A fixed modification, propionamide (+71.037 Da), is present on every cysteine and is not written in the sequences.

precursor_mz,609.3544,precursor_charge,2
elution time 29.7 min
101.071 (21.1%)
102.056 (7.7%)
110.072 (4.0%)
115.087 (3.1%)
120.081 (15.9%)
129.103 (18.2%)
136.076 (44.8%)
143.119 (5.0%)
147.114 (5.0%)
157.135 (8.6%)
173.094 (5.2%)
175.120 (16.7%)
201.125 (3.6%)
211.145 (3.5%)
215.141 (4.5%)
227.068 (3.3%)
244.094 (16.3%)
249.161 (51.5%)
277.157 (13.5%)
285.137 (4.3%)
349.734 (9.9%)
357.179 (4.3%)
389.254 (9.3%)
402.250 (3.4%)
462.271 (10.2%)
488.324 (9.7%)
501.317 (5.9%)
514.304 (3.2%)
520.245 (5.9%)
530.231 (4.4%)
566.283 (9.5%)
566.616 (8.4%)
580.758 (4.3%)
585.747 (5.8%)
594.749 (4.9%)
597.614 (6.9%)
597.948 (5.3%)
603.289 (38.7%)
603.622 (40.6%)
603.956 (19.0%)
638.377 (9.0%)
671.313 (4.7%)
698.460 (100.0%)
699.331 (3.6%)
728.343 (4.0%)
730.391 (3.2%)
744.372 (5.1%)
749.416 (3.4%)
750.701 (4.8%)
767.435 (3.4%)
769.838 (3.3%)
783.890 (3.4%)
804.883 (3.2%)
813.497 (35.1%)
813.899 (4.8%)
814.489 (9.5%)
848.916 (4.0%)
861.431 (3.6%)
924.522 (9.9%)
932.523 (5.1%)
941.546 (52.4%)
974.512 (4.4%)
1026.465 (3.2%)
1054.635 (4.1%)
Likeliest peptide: YLQDPIVTIR [0.99]
Cleavages seen: 7 of 9 | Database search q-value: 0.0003 | Residues the ladder does not order: P5-I6, T8-I9
Matched peaks: 101.071: imm Q, 136.076: imm Y, 175.120: y(1), 201.125: internal-VT, 211.145: internal-PI, 215.141: internal-TI, 244.094: internal-QD, 249.161: a(2), 277.157: b(2), 349.734: y(6)(2+), 357.179: internal-LQD, 389.254: y(3), 462.271: y(8)-H2O(2+), 488.324: y(4), 520.245: b(4), 698.460: y(6), 813.497: y(7), 924.522: y(8)-NH3, 941.546: y(8), 1054.635: y(9)

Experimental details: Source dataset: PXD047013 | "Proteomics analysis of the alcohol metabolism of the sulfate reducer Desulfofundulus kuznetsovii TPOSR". The sample comes from Desulfofundulus sp. TPOSR. Sample details: strain: TPOSR (DSM 110707); genome: GCF_011393055.1; material: cells; treatment: lactate (20 mM) as electron donor; time: mid-exponential phase. The sample was digested using trypsin. For these measurements the instrument was Orbitrap Exploris 480 and fragmentation was done by HCD.